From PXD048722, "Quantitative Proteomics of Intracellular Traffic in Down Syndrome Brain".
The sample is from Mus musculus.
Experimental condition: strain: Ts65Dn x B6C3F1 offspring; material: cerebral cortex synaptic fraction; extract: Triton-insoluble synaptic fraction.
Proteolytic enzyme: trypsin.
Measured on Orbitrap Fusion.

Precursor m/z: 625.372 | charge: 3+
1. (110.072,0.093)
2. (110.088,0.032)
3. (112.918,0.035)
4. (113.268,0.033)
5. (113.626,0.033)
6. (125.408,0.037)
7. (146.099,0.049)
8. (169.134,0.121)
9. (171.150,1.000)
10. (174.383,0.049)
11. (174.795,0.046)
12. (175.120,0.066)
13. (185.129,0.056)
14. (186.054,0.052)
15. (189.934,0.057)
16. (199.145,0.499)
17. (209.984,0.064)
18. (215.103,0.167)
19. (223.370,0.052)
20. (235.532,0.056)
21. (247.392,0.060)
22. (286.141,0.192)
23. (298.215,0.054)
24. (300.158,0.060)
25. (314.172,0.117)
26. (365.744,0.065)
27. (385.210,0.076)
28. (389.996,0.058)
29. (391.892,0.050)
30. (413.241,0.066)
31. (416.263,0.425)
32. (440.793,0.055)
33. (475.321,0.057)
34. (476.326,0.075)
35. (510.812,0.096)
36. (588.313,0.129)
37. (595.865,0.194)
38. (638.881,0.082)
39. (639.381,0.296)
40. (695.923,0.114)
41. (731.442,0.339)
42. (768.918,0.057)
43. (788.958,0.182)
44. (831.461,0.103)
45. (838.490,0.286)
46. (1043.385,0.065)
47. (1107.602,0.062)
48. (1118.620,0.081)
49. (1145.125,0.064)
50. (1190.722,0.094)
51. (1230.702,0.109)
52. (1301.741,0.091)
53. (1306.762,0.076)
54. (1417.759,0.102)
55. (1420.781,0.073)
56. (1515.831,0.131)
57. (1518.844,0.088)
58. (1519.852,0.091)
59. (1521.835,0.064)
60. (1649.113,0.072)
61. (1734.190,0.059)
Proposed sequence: VVVDALSGLK[TMTpro]GDLAGR (99%)
Bond coverage: 10 of 15
Organism: Mus musculus
Residues the ladder does not order: G8-L9, G11-D12, L13-G15
Peak annotations: 175.120 (y(1)+); 416.263 (y(4)+); 588.313 (y(6)+); 510.812 (y(7)++); 1190.722 (y(9)+); 595.865 (y(9)++); 639.381 (y(10)++); 695.923 (y(11)++); 731.442 (y(12)++); 788.958 (y(13)++); 838.490 (y(14)++); 199.145 (b(2)+); 298.215 (b(3)+); 413.241 (b(4)+); 171.150 (a(2)+); 185.129 (internal AL); 215.103 (internal VD); 286.141 (internal VDA); 300.158 (internal DAL); 314.172 (internal VVD); 385.210 (internal VVDA)